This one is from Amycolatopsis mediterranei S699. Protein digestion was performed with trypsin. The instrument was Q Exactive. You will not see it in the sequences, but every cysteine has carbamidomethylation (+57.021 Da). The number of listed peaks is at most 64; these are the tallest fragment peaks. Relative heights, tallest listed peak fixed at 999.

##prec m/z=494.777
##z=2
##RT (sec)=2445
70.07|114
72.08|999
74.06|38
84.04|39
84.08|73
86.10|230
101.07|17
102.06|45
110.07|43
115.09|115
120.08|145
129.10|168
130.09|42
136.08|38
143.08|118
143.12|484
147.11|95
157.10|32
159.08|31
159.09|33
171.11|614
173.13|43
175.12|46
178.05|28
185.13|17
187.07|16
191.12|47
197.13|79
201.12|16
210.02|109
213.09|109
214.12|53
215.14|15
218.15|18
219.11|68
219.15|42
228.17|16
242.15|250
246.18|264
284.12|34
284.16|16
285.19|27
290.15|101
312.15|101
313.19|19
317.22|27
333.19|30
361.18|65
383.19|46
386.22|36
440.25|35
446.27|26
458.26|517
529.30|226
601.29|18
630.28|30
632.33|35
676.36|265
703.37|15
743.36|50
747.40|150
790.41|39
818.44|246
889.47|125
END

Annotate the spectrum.
147.11 = y1+ +K; 246.18 = y2+ +V; 458.26 = y4+ +PD; 529.30 = y5+ +A; 676.36 = y6+ +F; 747.40 = y7+ +A; 818.44 = y8+ +A; 889.47 = y9+ +A; 171.11 = b2+ +VA; 242.15 = b3+ +A; 313.19 = b4+ +A; 129.10 = y1-H2O+; 130.09 = y1-NH3+; 228.17 = y2-H2O+; 440.25 = y4-H2O+; 143.12 = a2+; 285.19 = a4+; 115.09 = int AA-CO; 143.08 = int AA; 191.12 = int AF-CO; 213.09 = int PD; 214.12 = int AAA; 219.11 = int AF; 284.12 = int APD; 290.15 = int AAF; 312.15 = int PDV; 361.18 = int AAAF; 383.19 = int APDV; 70.07 = imm P; 72.08 = imm V; 84.08 = imm K-NH3; 120.08 = imm F

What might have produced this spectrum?
VAAAFAPDVK - very strong

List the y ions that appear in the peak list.
y1, y2, y4, y5, y6, y7, y8 and y9.

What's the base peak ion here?
Ion: imm V. m/z: 72.08. Corresponds to the immonium ion of valine.

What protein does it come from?
Peptidase/hydrolase (RAM_39340, A0A9R0UCZ7), residues 367 to 376.